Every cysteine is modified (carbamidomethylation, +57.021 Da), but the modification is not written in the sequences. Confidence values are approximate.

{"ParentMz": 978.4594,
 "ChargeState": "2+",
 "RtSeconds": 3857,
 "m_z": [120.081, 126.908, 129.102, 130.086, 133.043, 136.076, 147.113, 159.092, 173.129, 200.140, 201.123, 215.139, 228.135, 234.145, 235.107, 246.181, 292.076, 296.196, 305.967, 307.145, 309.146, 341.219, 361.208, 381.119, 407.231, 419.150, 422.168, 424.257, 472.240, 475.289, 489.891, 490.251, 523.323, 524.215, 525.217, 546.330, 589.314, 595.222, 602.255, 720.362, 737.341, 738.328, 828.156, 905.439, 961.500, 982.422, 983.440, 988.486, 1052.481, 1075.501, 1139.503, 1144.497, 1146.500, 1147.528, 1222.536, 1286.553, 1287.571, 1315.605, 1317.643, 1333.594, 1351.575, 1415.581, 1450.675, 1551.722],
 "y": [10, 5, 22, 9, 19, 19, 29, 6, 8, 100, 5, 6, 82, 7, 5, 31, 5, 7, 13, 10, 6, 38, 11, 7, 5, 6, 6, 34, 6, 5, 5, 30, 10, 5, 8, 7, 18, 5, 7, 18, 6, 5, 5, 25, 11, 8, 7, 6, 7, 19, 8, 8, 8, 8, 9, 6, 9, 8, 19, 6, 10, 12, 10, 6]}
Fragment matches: 147.113 = y1, 246.181 = y2, 361.208 = y3, 490.251 = y4, 589.314 = y5, 720.362 = y6, 905.439 = y8, 1052.481 = y9, 1139.503 = y10, 1286.553 = y11, 1415.581 = y12, 228.135 = b2, 341.219 = b3, 129.102 = y1-H2O, 130.086 = y1-NH3, 472.240 = y4-H2O, 1222.536 = y11-CH4SO, 424.257 = b4-H2O, 523.323 = b5-H2O, 200.140 = a2, 173.129 = int(TV-CO), 201.123 = int(TV), 215.139 = int(LT)
Sequences that fit:
1. NILTVEM(+15.99)SM(+15.99)GQMVEDVK (0.99)
Chemical formula: C80H138N20O30S3
Calculated mass: 1954.9050 Da
Backbone bonds with an ion: 13 of 16
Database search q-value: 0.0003
Protein's organism: Clostridioides difficile
Measured neutral mass: 1954.904 Da
Order not shown by the fragments: N1-I2, T4-V5, G10-Q11

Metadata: The sample was taken from Clostridioides difficile 630. Sample details: strain: 630; material: spores; extract: total spore proteins, urea 8 M. Cleavage enzyme: trypsin. MS instrument: Q Exactive HF | fragmentation: HCD.